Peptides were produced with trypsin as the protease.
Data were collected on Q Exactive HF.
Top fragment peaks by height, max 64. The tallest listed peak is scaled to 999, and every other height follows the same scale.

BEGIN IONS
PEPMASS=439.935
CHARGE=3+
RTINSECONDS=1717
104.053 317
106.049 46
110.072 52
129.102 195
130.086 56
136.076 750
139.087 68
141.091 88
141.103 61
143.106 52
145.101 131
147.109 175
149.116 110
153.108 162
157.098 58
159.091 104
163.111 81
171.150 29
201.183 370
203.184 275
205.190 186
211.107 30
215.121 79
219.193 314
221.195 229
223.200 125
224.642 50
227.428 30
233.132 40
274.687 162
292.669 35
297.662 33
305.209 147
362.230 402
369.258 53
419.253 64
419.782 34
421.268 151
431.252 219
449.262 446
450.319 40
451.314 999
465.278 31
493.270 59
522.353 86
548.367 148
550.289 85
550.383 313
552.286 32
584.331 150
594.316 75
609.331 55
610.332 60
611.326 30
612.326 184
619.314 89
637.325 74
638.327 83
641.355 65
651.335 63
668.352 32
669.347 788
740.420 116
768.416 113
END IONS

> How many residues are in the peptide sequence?
Number of residues: 7.

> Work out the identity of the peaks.
ion	m/z
y1	451.314
y2	550.383
b1	362.230
b2	449.262
b3	612.326
b4	669.347
b5	768.416
b2-H2O	431.252
b3-H2O	594.316
b4-H2O	651.335
a2	421.268
a3	584.331
a4	641.355
a5	740.420
int(GV-CO)	129.102
int(GV)	157.098
imm Y	136.076
intact tag	305.209

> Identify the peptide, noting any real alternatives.
1. (itraq8)-GSYGVVK(itraq8), 0.99

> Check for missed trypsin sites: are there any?
No site was missed.

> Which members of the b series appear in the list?
b1, b2, b3, b4 and b5.

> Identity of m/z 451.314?
Peak m/z 451.314 -> y1: the last residue (K), charge 1+.

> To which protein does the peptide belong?
calcium/calmodulin-dependent protein kinase (A0A8C2S6X1), residues 167 to 173 (other genes whose proteins hold it: 5).